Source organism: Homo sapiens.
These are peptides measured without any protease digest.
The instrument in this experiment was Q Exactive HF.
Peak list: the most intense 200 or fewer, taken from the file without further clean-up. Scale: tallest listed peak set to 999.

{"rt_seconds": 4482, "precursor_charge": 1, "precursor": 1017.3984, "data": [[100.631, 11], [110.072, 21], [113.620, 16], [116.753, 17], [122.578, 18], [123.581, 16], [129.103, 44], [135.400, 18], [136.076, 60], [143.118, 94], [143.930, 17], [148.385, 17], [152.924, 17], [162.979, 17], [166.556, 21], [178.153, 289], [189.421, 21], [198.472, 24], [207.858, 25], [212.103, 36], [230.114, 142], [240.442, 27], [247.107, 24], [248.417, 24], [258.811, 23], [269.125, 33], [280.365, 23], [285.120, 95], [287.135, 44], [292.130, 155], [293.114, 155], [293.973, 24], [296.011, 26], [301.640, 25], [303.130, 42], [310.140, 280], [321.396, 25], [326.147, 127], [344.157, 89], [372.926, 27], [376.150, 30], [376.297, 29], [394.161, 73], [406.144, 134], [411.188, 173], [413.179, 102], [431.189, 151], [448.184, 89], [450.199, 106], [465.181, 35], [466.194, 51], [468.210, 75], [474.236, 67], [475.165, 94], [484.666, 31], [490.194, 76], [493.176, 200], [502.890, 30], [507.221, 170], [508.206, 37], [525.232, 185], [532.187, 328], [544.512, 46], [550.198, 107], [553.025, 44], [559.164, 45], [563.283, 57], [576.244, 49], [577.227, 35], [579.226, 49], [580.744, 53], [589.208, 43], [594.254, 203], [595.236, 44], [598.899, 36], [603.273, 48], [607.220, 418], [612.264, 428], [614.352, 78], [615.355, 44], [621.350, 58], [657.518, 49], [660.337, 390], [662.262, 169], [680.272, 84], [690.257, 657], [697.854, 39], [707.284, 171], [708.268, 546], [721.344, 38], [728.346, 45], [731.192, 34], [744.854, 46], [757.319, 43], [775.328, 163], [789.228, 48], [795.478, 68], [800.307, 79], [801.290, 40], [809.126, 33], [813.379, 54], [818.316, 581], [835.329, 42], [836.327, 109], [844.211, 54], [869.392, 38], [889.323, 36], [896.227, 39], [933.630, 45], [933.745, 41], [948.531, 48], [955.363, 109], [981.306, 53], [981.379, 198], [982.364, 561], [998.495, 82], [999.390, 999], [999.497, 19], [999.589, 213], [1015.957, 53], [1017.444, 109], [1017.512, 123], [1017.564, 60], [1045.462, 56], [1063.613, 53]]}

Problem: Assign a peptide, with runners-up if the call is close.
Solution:
1. [-17.0265]-QMYSGGTQY: 99%

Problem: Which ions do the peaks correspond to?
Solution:
136.076,imm(Y)
212.103,internal TQ-H2O
230.114,internal TQ
269.125,internal GTQ-H2O
287.135,internal GTQ
292.130,y2-H2O
303.130,internal SGGT
310.140,y2
344.157,internal GGTQ
406.144,b3
411.188,y3
450.199,y4-H2O
465.181,a4
468.210,y4
475.165,b4-H2O
493.176,b4
507.221,y5-H2O
508.206,y5-NH3
525.232,y5
532.187,b5-H2O
550.198,b5
579.226,a6
589.208,b6-H2O
594.254,y6-H2O
595.236,y6-NH3
607.220,b6
612.264,y6
680.272,a7
690.257,b7-H2O
708.268,b7
757.319,y7-H2O
775.328,y7
818.316,b8-H2O
836.327,b8
999.390,prec-H2O

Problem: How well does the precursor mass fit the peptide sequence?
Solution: Expected m/z 1017.3982; deviation +0.2 ppm.

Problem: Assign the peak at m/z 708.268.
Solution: m/z 708.268 is due to b7, that is, the first 7 residues (QMYSGGT), charge 1+.

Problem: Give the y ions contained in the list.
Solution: y2, y3, y4, y5, y6 and y7.